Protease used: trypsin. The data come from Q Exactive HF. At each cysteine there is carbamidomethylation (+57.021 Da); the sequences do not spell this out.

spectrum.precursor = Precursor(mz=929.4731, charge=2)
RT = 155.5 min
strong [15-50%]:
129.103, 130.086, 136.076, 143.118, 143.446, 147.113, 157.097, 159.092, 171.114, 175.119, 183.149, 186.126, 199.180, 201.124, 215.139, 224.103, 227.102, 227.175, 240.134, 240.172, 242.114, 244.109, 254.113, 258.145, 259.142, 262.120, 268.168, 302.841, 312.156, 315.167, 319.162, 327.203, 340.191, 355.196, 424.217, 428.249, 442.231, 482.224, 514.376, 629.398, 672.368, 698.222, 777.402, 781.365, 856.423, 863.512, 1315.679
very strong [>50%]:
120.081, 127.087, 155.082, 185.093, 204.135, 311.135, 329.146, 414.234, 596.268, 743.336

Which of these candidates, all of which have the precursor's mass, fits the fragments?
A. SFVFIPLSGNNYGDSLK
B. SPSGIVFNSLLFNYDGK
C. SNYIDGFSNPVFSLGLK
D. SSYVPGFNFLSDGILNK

B, that is, SPSGIVFNSLLFNYDGK. b and y ions matched to peaks: 1 for A, 10 for B, 1 for C and 1 for D.

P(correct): 0.99
Fragment ions: 414.23 [a5] | 120.08 [imm F] | 311.14 [b4-H2O] | 329.15 [b4] | 185.09 [b2] | 743.34 [y6] | 204.14 [y2] | 596.27 [y5] | 157.10 [a2] | 201.12 [internal-SL] | 482.22 [y4] | 242.11 [internal-PSG] | 254.11 [b3-H2O] | 129.10 [y1-H2O] | 442.23 [b5] | 355.20 [internal-PSGI] | 319.16 [y3] | 136.08 [imm Y] | 224.10 [internal-PSG-H2O] | 856.42 [y7] | 262.12 [internal-FN] | 424.22 [b5-H2O] | 143.12 [internal-GI-CO] | 428.25 [internal-NSLL] | 258.15 [internal-SGI] | 147.11 [y1] | 130.09 [y1-NH3] | 171.11 [internal-GI] | 315.17 [internal-NSL] | 227.18 [internal-LL] | 199.18 [internal-LL-CO] | 186.13 [y2-H2O] | 240.13 [internal-SGI-H2O]